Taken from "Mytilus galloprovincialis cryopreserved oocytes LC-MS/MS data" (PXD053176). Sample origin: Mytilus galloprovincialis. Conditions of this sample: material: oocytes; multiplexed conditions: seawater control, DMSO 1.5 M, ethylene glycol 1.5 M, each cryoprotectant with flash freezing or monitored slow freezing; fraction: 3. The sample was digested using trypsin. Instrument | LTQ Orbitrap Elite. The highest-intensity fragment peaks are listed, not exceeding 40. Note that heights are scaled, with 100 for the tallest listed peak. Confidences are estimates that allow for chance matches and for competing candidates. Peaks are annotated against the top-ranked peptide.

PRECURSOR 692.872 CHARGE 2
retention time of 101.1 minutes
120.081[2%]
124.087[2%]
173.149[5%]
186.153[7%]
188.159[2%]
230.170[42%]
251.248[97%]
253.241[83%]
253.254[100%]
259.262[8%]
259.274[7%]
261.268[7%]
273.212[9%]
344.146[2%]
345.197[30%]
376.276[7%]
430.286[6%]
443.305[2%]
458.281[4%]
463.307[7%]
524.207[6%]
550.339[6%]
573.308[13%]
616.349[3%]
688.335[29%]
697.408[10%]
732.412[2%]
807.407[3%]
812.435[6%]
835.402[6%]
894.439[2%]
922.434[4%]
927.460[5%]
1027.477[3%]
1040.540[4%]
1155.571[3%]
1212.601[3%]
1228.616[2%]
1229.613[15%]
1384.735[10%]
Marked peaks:
intact tag	230.170
b1	345.197
b4	688.335
b3	573.308
precursor	1384.735
y4	697.408
y1	376.276
y2	463.307
y3	550.339
y5	812.435
b5	835.402
a2	430.286
y6	927.460
b2	458.281
b6	922.434
y7	1040.540
a5	807.407
a6	894.439
Imm-F	120.081
int(IDD)	344.146
Best match: (tmt)-DIDDFSSK(tmt)
ID confidence: 0.99
PTMs: a TMT 6/10/11-plex tag on the N-terminus and a TMT 6/10/11-plex tag on K8
Theoretical neutral mass: 1383.7288 Da
Backbone bonds with an ion: 7 of 7
Neutral mass: 1383.729 Da